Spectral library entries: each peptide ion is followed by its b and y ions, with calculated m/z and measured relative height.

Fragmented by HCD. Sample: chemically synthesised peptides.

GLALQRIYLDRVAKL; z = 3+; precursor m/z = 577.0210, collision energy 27
132.102 9 y(1)
171.113 24 b(2)
242.150 15 b(3)
293.705 3 y(5)++
623.885 3 y(10)++
687.914 21 y(11)++
701.430 3 y(6)
735.433 12 b(13)++
744.456 35 y(12)++
752.478 3 b(7)
779.975 100 y(13)++
799.480 32 b(14)++
814.515 6 y(7)
977.578 3 y(8)

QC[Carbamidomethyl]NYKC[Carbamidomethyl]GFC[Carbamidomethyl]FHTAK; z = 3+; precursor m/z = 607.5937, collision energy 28
147.113 47 y(1)
218.150 27 y(2)
289.096 19 b(2)
319.198 29 y(3)
382.181 22 y(6)++
455.716 12 y(7)++
456.257 26 y(4)
484.226 14 y(8)++
564.242 49 y(9)++
603.325 47 y(5)
628.289 93 y(10)++
709.821 43 y(11)++
763.356 83 y(6)
766.842 100 y(12)++
837.834 23 b(13)++
846.858 49 y(13)++
910.424 18 y(7)
967.445 46 y(8)
1127.476 29 y(9)

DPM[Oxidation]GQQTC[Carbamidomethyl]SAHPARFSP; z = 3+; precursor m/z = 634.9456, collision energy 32
116.071 21 y(1)
203.103 4 y(2)
213.087 9 b(2)
337.685 6 y(6)++
360.122 7 b(3)
406.214 10 y(7)++
417.144 4 b(4)
441.733 2 y(8)++
485.249 5 y(9)++
506.272 3 y(4)
545.202 3 b(5)
565.264 11 y(10)++
577.309 9 y(5)
615.237 2 b(11)++
615.788 19 y(11)++
673.261 2 b(6)
674.362 100 y(6)
679.817 17 y(12)++
743.846 7 y(13)++
772.357 49 y(14)++
811.421 15 y(7)
845.875 9 y(15)++
882.458 5 y(8)
969.490 6 y(9)
1129.521 5 y(10)
1230.568 3 y(11)

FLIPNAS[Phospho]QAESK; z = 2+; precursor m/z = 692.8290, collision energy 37
147.113 23 y(1)
234.145 19 y(2)
261.160 100 b(2)
363.187 5 y(3)
374.244 2 b(3)
434.225 10 y(4)
506.211 15 y(9)++
562.283 9 y(5)
1011.414 11 y(9)

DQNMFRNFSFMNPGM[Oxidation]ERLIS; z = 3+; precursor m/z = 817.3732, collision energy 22
106.050 11 y(1)
219.134 33 y(2)
244.093 47 b(2)
358.136 20 b(3)
459.739 91 y(8)++
488.319 9 y(4)
489.176 16 b(4)
516.761 28 y(9)++
527.232 17 b(8)++
570.748 27 b(9)++
582.281 28 y(10)++
617.362 17 y(5)
644.282 36 b(10)++
699.331 9 y(12)++
709.803 22 b(11)++
764.397 39 y(6)
766.824 42 b(12)++
792.346 8 b(6)
821.419 14 y(7)
918.471 100 y(8)
981.472 20 y(16)++
1032.514 25 y(9)
1053.457 9 b(8)
1059.951 12 b(17)++
1104.013 25 y(18)++
1116.493 75 b(18)++
1140.489 20 b(9)
1163.555 14 y(10)
1173.035 9 b(19)++
1287.557 16 b(10)